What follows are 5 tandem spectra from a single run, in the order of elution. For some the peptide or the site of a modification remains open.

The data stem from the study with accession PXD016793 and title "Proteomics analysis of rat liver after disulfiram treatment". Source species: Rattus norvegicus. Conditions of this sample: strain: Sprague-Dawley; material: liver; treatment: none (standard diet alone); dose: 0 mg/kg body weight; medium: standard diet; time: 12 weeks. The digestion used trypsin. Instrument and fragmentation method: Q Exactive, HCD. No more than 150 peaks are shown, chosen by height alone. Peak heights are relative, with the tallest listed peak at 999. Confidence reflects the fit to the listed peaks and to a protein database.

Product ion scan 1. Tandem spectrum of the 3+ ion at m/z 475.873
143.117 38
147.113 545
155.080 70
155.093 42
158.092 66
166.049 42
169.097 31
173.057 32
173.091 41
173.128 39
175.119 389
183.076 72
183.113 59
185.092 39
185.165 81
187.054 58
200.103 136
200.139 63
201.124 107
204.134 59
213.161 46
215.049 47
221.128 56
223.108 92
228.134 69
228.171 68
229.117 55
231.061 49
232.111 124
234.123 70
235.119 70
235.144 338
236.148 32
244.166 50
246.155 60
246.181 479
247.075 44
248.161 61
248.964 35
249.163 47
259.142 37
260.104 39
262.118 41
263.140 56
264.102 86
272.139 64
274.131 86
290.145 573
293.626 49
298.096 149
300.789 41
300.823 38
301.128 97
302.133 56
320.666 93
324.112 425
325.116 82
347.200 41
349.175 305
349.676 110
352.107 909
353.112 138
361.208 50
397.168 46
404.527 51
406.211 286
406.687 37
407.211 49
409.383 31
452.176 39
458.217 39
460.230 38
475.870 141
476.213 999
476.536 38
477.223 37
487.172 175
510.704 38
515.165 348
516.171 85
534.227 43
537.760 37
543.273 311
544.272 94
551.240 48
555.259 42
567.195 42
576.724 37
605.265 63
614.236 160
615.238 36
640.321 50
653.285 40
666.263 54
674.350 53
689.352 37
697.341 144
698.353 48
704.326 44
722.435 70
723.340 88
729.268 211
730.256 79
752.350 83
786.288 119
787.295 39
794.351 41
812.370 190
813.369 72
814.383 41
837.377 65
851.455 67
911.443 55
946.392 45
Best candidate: C(pyrocam)AHYVDGPHC(cam)VK
Posterior probability: 75%
Close rivals: anything else - 25%
Assigned peaks: 352.107 [b3] | 147.113 [y1] | 246.181 [y2] | 324.112 [a3] | 515.165 [b4] | 235.144 [internal YV-CO] | 543.273 [y4] | 349.175 [y6²⁺] | 406.211 [y3] | 729.268 [b6] | 812.370 [y7] | 487.172 [a4] | 614.236 [b5] | 298.096 [internal HC(cam)] | 697.341 [y6] | 475.870 [parent³⁺] | 353.112 [b3 13C] | 232.111 [internal C(cam)V-CO] | 786.288 [b7] | 349.676 [y6²⁺ 13C] | 301.128 [internal HY] | 544.272 [y4 13C] | 320.666 [y5²⁺] | 516.171 [b4 13C] | 325.116 [a3 13C] | 813.369 [y7 13C] | 155.080 [internal GP] | 235.119 [internal PH] | 228.171 [y2-H2O] | 272.139 [y4²⁺] | 187.054 [a2] | 263.140 [internal YV] | 911.443 [y8] | 404.527 [y10³⁺] | 640.321 [y5] | 407.211 [y3 13C] | 215.049 [b2] | 794.351 [y7-H2O] | 787.295 [b7 13C] | 260.104 [internal C(cam)V] | 510.704 [b9²⁺] | 537.760 [y9²⁺] | 406.687 [y7²⁺] | 615.238 [b5 13C] | 173.057 [internal DG] | 236.148 [internal YV-CO 13C]

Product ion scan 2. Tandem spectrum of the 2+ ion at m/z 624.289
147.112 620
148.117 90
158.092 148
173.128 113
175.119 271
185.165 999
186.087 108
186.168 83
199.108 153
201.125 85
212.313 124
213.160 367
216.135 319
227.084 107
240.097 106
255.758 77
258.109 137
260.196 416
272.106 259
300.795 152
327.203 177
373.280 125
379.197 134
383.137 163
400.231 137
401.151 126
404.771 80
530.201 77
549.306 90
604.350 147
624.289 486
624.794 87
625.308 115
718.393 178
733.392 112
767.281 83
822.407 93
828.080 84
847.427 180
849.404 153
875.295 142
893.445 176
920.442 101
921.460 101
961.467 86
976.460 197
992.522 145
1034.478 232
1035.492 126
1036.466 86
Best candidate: C(pyrocam)KEENC(cam)AILK
Posterior probability: 75%
Close rivals: anything else - 25%
Assigned peaks: 147.112 [y1] | 624.289 [parent²⁺] | 260.196 [y2] | 272.106 [b2] | 976.460 [y8] | 847.427 [y7] | 718.393 [y6] | 383.137 [b3-H2O] | 604.350 [y5] | 875.295 [b7] | 401.151 [b3] | 373.280 [y3] | 148.117 [y1 13C] | 624.794 [parent²⁺ 13C] | 530.201 [b4]

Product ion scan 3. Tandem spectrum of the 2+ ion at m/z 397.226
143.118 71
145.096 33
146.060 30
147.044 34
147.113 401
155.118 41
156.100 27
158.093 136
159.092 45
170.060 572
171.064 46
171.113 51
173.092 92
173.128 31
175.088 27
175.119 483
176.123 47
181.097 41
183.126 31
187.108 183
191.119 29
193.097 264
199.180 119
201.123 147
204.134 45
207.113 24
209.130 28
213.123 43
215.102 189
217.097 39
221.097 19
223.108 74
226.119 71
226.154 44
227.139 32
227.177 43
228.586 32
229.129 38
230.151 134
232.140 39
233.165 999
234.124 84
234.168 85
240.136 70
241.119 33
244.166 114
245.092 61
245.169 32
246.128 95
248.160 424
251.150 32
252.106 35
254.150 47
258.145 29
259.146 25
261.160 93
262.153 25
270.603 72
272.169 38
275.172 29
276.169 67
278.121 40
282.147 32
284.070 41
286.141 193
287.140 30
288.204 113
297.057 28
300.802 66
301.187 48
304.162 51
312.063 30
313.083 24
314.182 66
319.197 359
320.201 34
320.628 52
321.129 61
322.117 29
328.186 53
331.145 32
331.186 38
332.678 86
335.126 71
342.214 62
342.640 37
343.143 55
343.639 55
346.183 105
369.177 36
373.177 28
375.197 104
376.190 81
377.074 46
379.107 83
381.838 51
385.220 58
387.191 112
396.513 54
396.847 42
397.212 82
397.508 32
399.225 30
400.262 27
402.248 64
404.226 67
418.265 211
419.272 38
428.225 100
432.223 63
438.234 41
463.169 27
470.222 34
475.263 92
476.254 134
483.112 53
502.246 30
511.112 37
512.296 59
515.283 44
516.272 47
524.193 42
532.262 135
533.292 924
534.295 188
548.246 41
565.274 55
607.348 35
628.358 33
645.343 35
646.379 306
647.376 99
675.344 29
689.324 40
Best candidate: FIDVATK
Posterior probability: 99%
Close rivals: none close
Calculated mass: 792.4382 Da
Matched intensity: 46%
Bond coverage: 6 of 6
Organism: Rattus norvegicus
Peptide ends: one end was not made by the enzyme
Stretches of unproven order: none
Assigned peaks: 233.165 [a2] | 533.292 [y5] | 248.160 [y2] | 147.113 [y1] | 319.197 [y3] | 646.379 [y6] | 418.265 [y4] | 286.141 [internal DVA] | 215.102 [internal DV] | 534.295 [y5 13C] | 187.108 [internal DV-CO] | 201.123 [y4-NH3²⁺] | 230.151 [y2-H2O] | 647.376 [y6 13C] | 261.160 [b2] | 173.092 [internal AT] | 234.168 [a2 13C] | 376.190 [b3] | 143.118 [internal VA-CO] | 328.186 [internal IDV] | 171.113 [internal VA] | 301.187 [y3-H2O] | 516.272 [y5-NH3] | 515.283 [y5-H2O] | 419.272 [y4 13C] | 320.201 [y3 13C] | 145.096 [internal AT-CO] | 399.225 [internal IDVA] | 258.145 [y5-H2O²⁺]

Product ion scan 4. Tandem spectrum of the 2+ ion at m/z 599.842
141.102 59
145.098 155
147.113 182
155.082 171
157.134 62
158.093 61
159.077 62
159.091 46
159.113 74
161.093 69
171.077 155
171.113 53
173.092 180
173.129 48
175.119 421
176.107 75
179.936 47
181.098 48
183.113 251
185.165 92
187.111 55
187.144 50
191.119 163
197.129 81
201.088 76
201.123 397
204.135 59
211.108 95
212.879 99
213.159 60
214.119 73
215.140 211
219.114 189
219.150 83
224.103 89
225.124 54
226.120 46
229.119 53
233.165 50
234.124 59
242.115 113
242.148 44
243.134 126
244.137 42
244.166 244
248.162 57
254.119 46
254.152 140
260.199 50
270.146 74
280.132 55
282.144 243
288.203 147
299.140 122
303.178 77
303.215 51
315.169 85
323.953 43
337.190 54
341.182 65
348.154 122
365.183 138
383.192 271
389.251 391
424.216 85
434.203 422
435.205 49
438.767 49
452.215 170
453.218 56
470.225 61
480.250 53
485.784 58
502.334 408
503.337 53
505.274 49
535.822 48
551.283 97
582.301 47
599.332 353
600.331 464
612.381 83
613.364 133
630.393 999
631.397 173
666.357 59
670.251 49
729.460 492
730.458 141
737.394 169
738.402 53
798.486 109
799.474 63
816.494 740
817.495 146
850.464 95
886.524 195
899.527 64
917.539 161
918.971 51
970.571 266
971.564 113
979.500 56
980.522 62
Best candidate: EVAT(-h2o)SVQLTLR
Posterior probability: 60%
Close rivals: E(-h2o)VATSVQLTLR - 5%; anything else - 35%
The fragments leave the site open.
Assigned peaks, assuming the first: 630.393 [y5] | 816.494 [y7] | 729.460 [y6] | 175.119 [y1] | 502.334 [y4] | 201.123 [a2] | 389.251 [y3] | 383.192 [b4] | 970.571 [y9] | 282.144 [b3-H2O] | 215.140 [internal LT] | 631.397 [y5 13C] | 155.082 [internal AT(-h2o)] | 452.215 [b5-H2O] | 171.077 [internal T(-h2o)S] | 288.203 [y2] | 817.495 [y7 13C] | 730.458 [y6 13C] | 254.152 [internal VAT(-h2o)] | 365.183 [b4-H2O] | 613.364 [y5-NH3] | 242.115 [internal AT(-h2o)S] | 798.486 [y7-H2O] | 551.283 [b6-H2O] | 211.108 [b2-H2O] | 224.103 [internal AT(-h2o)S-H2O] | 315.169 [internal SVQ] | 612.381 [y5-H2O] | 197.129 [internal LT-H2O] | 270.146 [internal T(-h2o)SV] | 341.182 [internal VAT(-h2o)S] | 899.527 [y8] | 799.474 [y7-NH3] | 158.093 [y1-NH3] | 470.225 [b5] | 485.784 [y9²⁺] | 453.218 [b5-H2O 13C] | 171.113 [internal VA] | 503.337 [y4 13C] | 229.119 [b2] | 187.144 [internal LT-CO] | 242.148 [internal QL]

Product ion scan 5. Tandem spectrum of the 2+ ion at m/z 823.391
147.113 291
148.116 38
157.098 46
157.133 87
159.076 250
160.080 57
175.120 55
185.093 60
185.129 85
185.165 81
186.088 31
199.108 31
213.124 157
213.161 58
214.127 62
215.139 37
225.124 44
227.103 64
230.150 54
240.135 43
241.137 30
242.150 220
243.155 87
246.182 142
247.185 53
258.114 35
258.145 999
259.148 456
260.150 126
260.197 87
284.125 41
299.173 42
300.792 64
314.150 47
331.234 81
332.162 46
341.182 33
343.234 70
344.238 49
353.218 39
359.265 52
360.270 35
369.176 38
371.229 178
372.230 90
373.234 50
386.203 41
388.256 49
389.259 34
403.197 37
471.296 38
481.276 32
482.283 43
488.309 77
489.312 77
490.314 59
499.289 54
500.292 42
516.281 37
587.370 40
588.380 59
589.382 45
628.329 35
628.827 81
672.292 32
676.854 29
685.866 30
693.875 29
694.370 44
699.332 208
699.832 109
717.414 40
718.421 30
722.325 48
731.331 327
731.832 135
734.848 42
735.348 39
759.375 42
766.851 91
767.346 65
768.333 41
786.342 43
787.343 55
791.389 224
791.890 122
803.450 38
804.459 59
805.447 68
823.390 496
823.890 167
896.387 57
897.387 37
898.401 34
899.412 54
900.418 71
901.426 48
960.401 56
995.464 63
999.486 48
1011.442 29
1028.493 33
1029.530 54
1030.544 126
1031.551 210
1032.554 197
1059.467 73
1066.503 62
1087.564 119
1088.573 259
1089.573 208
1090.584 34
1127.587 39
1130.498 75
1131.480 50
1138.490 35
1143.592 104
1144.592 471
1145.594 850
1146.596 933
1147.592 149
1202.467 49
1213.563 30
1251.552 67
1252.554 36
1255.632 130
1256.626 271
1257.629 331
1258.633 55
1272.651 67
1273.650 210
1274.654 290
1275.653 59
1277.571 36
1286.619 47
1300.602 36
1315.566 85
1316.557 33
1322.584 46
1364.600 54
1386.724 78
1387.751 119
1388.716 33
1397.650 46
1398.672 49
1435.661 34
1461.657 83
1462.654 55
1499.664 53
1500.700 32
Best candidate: IAPSFAVESM(ox)EDALK, carrying a sodium ion in place of a proton (+21.982 Da) at an undetermined site
Posterior probability: 40%
Close rivals: anything else - 60%
Assigned peaks: 823.390 [parent²⁺] | 731.331 [y13²⁺] | 147.113 [y1] | 791.389 [parent-CH4SO²⁺] | 699.332 [y13-CH4SO²⁺] | 823.890 [parent²⁺ 13C] | 731.832 [y13²⁺ 13C] | 791.890 [parent-CH4SO²⁺ 13C] | 699.832 [y13-CH4SO²⁺ 13C] | 766.851 [y14²⁺] | 260.197 [y2] | 157.133 [a2] | 185.129 [b2] | 1461.657 [y13] | 331.234 [y3] | 1130.498 [y10] | 1059.467 [y9] | 1251.552 [b12-CH4SO] | 767.346 [y14²⁺ 13C] | 995.464 [y9-CH4SO] | 1066.503 [y10-CH4SO] | 960.401 [y8] | 1462.654 [y13 13C] | 1364.600 [y12] | 1499.664 [b14] | 722.325 [y13-H2O²⁺] | 1322.584 [b13-CH4SO] | 1397.650 [y13-CH4SO] | 734.848 [y14-CH4SO²⁺] | 735.348 [y14-CH4SO²⁺ 13C] | 148.116 [y1 13C] | 516.281 [b5] | 1252.554 [b12-CH4SO 13C] | 1300.602 [y12-CH4SO] | 1277.571 [y11]